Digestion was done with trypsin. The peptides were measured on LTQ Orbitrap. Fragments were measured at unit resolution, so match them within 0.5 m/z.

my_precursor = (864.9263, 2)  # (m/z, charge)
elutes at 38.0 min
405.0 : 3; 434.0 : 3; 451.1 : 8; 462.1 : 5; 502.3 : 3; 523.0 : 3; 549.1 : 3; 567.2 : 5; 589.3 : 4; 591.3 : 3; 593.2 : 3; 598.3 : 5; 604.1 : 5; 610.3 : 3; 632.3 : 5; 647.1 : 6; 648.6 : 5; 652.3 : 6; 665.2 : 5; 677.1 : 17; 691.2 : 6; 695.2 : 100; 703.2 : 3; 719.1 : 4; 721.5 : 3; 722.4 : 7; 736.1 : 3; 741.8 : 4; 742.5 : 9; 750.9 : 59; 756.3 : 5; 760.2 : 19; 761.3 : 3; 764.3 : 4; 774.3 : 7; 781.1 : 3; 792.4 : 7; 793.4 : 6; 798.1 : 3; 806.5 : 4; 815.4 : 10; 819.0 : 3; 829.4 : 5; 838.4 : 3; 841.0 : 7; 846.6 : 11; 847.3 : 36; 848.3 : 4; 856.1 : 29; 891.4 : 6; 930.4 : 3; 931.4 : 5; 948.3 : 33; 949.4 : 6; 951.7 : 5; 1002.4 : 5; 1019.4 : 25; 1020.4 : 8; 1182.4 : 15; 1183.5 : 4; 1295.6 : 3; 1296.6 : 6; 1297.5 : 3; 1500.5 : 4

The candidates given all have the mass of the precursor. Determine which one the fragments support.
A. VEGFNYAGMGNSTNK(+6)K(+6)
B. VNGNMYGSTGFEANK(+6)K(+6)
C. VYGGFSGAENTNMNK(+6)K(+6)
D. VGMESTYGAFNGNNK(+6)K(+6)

Option A, VEGFNYAGMGNSTNK(+6)K(+6).

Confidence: very strong, 99%
Ion assignments: 405.0: a4 | 502.3: y4 | 589.3: y5 | 703.2: y6 | 750.9: y14++ | 760.2: y7 | 761.3: y7 M+1 | 764.3: b7-NH3 | 781.1: b7 | 815.4: y15++ | 838.4: b8 | 891.4: y8 | 930.4: y9-H2O | 931.4: y9-NH3 | 948.3: y9 | 949.4: y9 M+1 | 1002.4: y10-NH3 | 1019.4: y10 | 1020.4: y10 M+1 | 1182.4: y11 | 1183.5: y11 M+1 | 1296.6: y12 | 1297.5: y12 M+1 | 1500.5: y14